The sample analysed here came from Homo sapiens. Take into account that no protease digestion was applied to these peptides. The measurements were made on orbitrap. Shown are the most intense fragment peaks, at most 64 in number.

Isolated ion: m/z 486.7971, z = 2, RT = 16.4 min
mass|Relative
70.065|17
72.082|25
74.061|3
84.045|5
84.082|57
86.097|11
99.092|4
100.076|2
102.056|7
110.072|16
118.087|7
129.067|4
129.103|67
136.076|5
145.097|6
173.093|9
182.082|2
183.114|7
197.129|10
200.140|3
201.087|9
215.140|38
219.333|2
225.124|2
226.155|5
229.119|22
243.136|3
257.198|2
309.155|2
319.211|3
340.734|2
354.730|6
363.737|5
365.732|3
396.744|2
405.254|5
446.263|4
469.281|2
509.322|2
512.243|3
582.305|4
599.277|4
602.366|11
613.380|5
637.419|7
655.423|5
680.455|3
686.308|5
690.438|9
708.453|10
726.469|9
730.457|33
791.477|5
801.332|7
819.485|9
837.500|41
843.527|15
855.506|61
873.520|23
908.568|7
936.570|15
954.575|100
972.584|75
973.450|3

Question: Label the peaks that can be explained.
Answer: 118.087 (y1); 446.263 (y4); 602.366 (y5); 730.457 (y6); 365.732 (y6²⁺); 843.527 (y7); 243.136 (b2); 655.423 (b5); 726.469 (b6); 363.737 (b6²⁺); 855.506 (b7); 100.076 (y1-H2O); 229.119 (y2-H2O); 225.124 (b2-H2O); 509.322 (b4-H2O); 637.419 (b5-H2O); 319.211 (b5-H2O²⁺); 708.453 (b6-H2O); 354.730 (b6-H2O²⁺); 837.500 (b7-H2O); 102.056 (a1); 215.140 (a2); 972.584 (parent); 72.082 (immonium V); 84.045 (immonium E-H2O); 84.082 (immonium K-NH3); 86.097 (immonium L/I)

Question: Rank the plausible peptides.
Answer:
1) EIKRKAEV: almost certain, 99%